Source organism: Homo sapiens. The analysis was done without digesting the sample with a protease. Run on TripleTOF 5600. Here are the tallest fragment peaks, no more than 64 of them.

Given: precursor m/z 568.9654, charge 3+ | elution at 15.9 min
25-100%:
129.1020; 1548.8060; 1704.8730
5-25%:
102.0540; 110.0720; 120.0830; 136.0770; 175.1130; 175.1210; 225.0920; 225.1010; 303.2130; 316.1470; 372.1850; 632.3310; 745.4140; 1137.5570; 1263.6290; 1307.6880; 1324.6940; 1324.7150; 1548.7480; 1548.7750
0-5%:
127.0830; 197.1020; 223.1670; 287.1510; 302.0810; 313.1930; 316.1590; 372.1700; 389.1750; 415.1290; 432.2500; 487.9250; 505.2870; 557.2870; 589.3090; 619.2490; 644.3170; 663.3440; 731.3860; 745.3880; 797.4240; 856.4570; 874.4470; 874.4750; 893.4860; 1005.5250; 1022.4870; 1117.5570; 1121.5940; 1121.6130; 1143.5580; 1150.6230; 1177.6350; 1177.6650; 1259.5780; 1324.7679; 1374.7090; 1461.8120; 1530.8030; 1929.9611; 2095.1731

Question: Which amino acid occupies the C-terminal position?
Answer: R (arginine).

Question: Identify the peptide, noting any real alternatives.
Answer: GVSHFFRELAEEKR (almost certain)

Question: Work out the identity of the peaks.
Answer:
102.05	imm E
110.07	imm H
120.08	imm F
129.10	a2
175.12	y1
303.21	y2
372.17	int(SHF)
432.25	y3
487.93	y11^3
589.31	y9^2
632.33	y5
731.39	y11^2
745.41	y6
856.46	y7-18
874.48	y7
1177.64	y9
1307.69	y10-17
1324.69	y10
1461.81	y11
1530.80	b13
1548.81	y12
1704.87	p